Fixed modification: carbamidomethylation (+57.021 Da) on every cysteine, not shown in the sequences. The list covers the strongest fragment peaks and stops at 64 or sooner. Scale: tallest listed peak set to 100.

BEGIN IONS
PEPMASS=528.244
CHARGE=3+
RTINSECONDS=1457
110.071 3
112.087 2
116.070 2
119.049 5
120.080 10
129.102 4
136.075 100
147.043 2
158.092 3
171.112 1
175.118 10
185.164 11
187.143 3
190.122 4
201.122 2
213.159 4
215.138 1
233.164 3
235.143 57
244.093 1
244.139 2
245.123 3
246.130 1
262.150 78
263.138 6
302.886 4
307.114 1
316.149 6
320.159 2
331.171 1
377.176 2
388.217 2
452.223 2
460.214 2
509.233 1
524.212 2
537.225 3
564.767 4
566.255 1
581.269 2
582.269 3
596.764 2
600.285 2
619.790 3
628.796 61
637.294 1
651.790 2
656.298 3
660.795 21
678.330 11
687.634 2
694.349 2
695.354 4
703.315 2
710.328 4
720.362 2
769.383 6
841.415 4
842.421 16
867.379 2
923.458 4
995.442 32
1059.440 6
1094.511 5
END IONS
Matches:
  YVGAGTVEFIM[Oxidation]DSR and a sodium ion in place of a proton (+21.982 Da), position not fixed by the fragments 90%
Protein: Methylcrotonoyl-CoA carboxylase subunit alpha, mitochondrial (Mccc1, Q99MR8)
Identified fragments: 112.087 = immonium R-NH3; 120.080 = immonium F; 136.075 = immonium Y; 158.092 = y1-NH3; 175.118 = y1; 201.122 = internal TV; 235.143 = a2; 244.139 = y2-H2O; 245.123 = y2-NH3; 262.150 = y2; 263.138 = b2; 320.159 = b3; 377.176 = y3; 460.214 = y4-CH4SO; 524.212 = y4; 564.767 = y10-CH4SO++; 596.764 = y10++; 628.796 = y12-CH4SO++; 637.294 = y5; 651.790 = y12-H2O++; 660.795 = y12++; 678.330 = y13-CH4SO++; 710.328 = y13++; 720.362 = y6-CH4SO

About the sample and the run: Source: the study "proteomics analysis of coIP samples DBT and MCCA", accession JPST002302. This sample is of Mus musculus origin. Conditions of this sample: treatment: anti-MCCA antibody pull-down. Digestion was done with trypsin. Spectra were acquired by HCD fragmentation; the instrument was Q Exactive.